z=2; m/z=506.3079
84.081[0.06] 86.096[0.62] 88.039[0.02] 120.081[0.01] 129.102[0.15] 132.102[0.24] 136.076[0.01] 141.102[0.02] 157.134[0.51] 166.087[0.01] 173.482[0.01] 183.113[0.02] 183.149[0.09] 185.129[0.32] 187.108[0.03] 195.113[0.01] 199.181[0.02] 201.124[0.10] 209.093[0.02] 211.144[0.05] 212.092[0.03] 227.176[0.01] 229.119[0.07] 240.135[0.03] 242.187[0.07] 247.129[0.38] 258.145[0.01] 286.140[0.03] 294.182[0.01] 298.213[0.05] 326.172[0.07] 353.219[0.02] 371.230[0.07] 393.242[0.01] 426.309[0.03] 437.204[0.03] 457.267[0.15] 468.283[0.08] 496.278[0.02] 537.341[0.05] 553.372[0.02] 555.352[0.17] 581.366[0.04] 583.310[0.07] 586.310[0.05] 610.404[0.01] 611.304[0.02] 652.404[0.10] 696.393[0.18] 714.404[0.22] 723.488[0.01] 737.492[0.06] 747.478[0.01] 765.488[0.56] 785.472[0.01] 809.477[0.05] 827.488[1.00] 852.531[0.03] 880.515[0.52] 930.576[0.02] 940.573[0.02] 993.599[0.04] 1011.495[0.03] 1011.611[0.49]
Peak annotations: 132.102: y_1+ +L, 247.129: y_2+ +D, 457.267: y_4+ +PI, 586.310: y_5+ +E, 714.404: y_6+ +K, 827.488: y_7+ +I, 940.573: y_8+ +I, 185.129: b_2+ +AI, 298.213: b_3+ +I, 426.309: b_4+ +K, 555.352: b_5+ +E, 652.404: b_6+ +P, 765.488: b_7+ +I, 880.515: b_8+ +D, 229.119: y_2-H2O+, 696.393: y_6-H2O+, 809.477: y_7-H2O+, 537.341: b_5-H2O+, 747.478: b_7-H2O+, 157.134: a_2+, 737.492: a_7+, 1011.611: prec+, 183.149: internal PI-CO, 199.181: internal II-CO, 211.144: internal PI, 227.176: internal II, 240.135: internal KE-H2O, 242.187: internal IK, 258.145: internal KE, 326.172: internal PID, 353.219: internal IKE-H2O, 371.230: internal IKE, 468.283: internal IKEP, 84.081: imm K-NH3, 86.096: imm L/I, 88.039: imm D
What it could be:
- AIIKEPIDL, probability 95%
- AIIKEPIDI, probability 5%
Modifications: none | Explained intensity: 89% | Bonds covered: 8 of 8 | Stretches of unproven order: none

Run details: The sample was obtained from Homo sapiens. Sample details: run type: fraction series; strain: SK-N-MC expressing HLA-A*02:01; material: cells; health: Ewing sarcoma; treatment: untreated; extract: HLA class I peptides (bb7.2 immunoprecipitation); fraction: 4. Protease digestion: not performed. Instrument = Orbitrap Fusion.